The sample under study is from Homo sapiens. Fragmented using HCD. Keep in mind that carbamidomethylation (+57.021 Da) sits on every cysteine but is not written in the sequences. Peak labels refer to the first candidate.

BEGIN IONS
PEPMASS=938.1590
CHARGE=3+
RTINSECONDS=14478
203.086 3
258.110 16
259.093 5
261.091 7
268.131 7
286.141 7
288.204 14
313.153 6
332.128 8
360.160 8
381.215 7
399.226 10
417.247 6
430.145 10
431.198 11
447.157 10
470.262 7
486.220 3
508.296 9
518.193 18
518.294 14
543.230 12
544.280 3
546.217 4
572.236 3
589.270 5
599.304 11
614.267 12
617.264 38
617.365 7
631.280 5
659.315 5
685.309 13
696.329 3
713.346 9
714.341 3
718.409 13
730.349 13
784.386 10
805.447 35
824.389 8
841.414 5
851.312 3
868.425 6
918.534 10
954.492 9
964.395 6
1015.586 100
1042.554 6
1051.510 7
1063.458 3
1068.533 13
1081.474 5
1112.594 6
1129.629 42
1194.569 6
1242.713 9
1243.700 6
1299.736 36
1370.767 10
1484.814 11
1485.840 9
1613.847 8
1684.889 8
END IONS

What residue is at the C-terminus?
Residue: arginine (R).

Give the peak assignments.
288.204  y2 +LR
417.247  y3 +E
518.294  y4 +T
617.365  y5 +V
718.409  y6 +T
805.447  y7 +S
918.534  y8 +I
1015.586  y9 +P
508.296  y9^2
1129.629  y10 +N
1242.713  y11 +L
1299.736  y12 +G
1370.767  y13 +A
1484.814  y14 +N
1613.847  y15 +E
1684.889  y16 +A
258.110  b3 +ADA
518.193  b5 +ME
617.264  b6 +V
730.349  b7 +I
1112.594  y10-17
589.270  a6
203.086  int(AM)
261.091  int(ME)
268.131  int(PST-18)
286.141  int(PST)
332.128  int(AME)
360.160  int(MEV)
399.226  int(IPST)
431.198  int(AMEV)
447.157  int(DAME)
470.262  int(PSTLA)
599.304  int(PSTLAE)

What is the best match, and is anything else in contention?
ADAMEVIPSTLAENAGLNPISTVTELR, high